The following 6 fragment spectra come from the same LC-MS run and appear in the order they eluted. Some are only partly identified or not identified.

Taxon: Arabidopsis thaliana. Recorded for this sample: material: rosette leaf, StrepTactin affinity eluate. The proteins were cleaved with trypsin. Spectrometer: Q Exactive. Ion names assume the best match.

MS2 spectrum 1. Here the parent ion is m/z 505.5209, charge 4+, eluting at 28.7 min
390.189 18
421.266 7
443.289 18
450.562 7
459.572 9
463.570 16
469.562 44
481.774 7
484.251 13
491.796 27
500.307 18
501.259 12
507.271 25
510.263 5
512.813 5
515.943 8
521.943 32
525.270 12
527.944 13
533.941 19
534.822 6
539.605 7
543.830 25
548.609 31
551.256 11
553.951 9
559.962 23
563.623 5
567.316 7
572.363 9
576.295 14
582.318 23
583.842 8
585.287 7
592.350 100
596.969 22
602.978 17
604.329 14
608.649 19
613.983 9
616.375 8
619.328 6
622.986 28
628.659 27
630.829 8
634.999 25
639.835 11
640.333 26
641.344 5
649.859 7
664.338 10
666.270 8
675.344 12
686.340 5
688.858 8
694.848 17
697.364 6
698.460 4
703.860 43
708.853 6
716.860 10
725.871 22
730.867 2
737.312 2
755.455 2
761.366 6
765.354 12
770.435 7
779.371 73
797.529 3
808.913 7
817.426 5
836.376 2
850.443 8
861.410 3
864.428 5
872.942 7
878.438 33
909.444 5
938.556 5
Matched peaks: 443.289 is y_7++; 484.251 is y_13+++; 491.796 is y_8-NH3++; 500.307 is y_8++; 501.259 is precursor-NH3++++; 521.943 is y_14+++; 534.822 is y_9-H2O++; 543.830 is y_9++; 559.962 is y_15+++; 583.842 is y_10-NH3++; 592.350 is y_10++; 602.978 is y_16+++; 616.375 is y_5; 688.858 is y_12-NH3++; 697.364 is y_12++; 716.860 is y_13-H2O++; 725.871 is y_13++; 755.455 is y_6-NH3; 836.376 is b_8
Rank 1: VLENLGADPSNIRTQVIR with an aluminium ion in place of three protons (+23.958 Da) (unlocalised) - 0.90
Precursor neutral mass: 2018.054 Da

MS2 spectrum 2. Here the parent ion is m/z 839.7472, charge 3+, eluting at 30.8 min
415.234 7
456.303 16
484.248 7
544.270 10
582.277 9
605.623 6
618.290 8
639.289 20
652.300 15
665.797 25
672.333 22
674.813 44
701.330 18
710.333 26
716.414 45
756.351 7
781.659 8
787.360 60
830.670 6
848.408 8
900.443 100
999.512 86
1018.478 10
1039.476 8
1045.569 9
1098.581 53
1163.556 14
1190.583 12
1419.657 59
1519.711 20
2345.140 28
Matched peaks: 415.234 is y_4; 544.270 is y_5; 582.277 is b_10++; 639.289 is b_11++; 665.797 is b_12-H2O++; 672.333 is y_6; 674.813 is b_12++; 701.330 is b_13-H2O++; 710.333 is b_13++; 787.360 is y_7; 900.443 is y_8; 999.512 is y_9; 1098.581 is y_10; 1419.657 is b_13
Rank 1: NN(+0.98)GTIIRYDDNAAVVIDQEGNPK - 0.80; alternatively N(+0.98)NGTIIRYDDNAAVVIDQEGNPK - 0.05
Positional isomers that this scan does not fully resolve.
Precursor neutral mass: 2516.220 Da

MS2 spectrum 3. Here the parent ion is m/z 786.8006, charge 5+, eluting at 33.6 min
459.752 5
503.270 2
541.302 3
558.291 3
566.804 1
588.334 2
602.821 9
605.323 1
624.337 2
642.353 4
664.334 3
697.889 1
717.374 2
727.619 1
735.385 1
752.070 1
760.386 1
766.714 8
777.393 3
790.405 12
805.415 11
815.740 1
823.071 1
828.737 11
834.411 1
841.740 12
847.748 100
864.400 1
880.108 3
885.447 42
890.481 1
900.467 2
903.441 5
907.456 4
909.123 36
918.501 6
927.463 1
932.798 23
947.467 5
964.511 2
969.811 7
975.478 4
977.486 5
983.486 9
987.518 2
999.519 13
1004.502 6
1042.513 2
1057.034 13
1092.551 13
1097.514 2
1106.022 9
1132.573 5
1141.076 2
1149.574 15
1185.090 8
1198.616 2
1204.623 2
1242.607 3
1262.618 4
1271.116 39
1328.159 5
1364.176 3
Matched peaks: no assignments
Rank 1: not identified
Precursor neutral mass: 3928.967 Da

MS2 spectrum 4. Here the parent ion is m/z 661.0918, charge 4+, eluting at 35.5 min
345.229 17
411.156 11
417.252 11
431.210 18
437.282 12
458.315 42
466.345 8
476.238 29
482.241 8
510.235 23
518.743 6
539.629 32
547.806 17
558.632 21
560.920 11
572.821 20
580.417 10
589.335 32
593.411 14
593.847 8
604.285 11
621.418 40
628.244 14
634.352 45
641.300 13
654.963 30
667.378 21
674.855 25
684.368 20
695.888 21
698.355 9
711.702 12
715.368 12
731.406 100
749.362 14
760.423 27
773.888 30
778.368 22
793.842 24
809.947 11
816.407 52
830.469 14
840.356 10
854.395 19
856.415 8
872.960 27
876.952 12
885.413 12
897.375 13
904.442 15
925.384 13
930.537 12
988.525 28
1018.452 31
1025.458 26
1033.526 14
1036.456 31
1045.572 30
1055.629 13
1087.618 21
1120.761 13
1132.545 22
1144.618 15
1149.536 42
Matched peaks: 345.229 is y_3; 411.156 is b_4; 458.315 is y_4; 482.241 is a_5; 510.235 is b_5; 558.632 is y_14+++; 572.821 is y_10++; 695.888 is y_12++; 749.362 is b_13++; 840.356 is b_8; 856.415 is b_15++; 930.537 is y_8; 1045.572 is y_9; 1144.618 is y_10
Rank 1: ASDHVNTDKPWFVVDATDK(+57.02)ILGR - 0.30; alternatively ASDHVNTDKPWFVVDATD(+57.02)KILGR - 0.10
Positional isomers that this scan does not fully resolve.
Precursor neutral mass: 2640.338 Da

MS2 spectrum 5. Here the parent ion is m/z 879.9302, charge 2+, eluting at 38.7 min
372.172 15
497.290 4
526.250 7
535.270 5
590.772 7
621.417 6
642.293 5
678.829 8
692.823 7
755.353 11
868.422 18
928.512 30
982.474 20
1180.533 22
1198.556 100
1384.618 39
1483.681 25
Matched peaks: no assignments
Rank 1: no reliable match
Precursor neutral mass: 1757.846 Da

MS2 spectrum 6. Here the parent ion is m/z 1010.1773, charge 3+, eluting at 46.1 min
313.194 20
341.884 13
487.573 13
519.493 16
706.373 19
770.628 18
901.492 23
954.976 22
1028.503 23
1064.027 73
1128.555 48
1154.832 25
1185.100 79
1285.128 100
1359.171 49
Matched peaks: 901.492 is y_8; 954.976 is y_17++; 1028.503 is y_18++; 1064.027 is y_19++; 1128.555 is y_20++; 1185.100 is y_21++; 1285.128 is y_23++
Rank 1: LAQFAELEAFSQFSSDLDKATQNQLAR - 0.90
Modified residues: none | Elemental formula: C133H206N36O45 | Monoisotopic mass: 3027.4938 Da | Matched intensity: 68% | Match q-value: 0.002 | Precursor neutral mass: 3027.510 Da | Specificity: one end was not made by the enzyme | Residues the ladder does not order: L1-F4, A5-E6, S11-K19, A20-R27